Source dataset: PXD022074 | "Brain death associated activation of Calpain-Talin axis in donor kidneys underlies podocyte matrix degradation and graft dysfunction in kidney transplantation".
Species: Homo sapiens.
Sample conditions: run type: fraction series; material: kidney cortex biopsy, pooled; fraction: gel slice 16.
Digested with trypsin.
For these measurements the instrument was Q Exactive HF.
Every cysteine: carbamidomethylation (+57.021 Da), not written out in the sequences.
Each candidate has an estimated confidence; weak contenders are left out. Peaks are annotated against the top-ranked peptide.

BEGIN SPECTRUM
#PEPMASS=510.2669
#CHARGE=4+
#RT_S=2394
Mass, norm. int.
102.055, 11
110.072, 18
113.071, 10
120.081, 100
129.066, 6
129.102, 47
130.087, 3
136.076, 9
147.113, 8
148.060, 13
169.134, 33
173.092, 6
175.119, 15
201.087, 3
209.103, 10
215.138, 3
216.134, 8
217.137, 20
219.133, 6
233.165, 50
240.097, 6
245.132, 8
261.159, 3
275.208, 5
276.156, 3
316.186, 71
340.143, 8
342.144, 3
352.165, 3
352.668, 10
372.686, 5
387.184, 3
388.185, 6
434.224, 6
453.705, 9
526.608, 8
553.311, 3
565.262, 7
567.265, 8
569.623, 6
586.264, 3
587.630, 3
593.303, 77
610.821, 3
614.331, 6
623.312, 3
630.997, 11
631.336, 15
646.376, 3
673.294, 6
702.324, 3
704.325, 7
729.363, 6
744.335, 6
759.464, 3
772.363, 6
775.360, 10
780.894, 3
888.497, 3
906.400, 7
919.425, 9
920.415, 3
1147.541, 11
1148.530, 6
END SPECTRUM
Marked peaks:
175.119 y1 +R
316.186 y6²⁺
553.311 y10²⁺
610.821 y11²⁺ +D
526.608 y14³⁺ +NSR
569.623 y15³⁺ +E
593.303 y16³⁺ +A
630.997 y17³⁺ +I
261.159 b2 +FI
614.331 y6-NH3
729.363 y7-NH3
780.894 y14-NH3²⁺
233.165 a2
173.092 int AE-CO
201.087 int AE
102.055 imm. E
120.081 imm. F
631.336 y17³⁺ iso1
Sequences that fit:
  FIAENSRDVFIDSGGVRR, fairly confident
Modified residues: none
Molecular formula: C88H140N28O28
Intensity explained: 51%
Source protein: Queuosine 5'-phosphate N-glycosylase/hydrolase (QNG1, Q5T6V5)
Residues: 13-30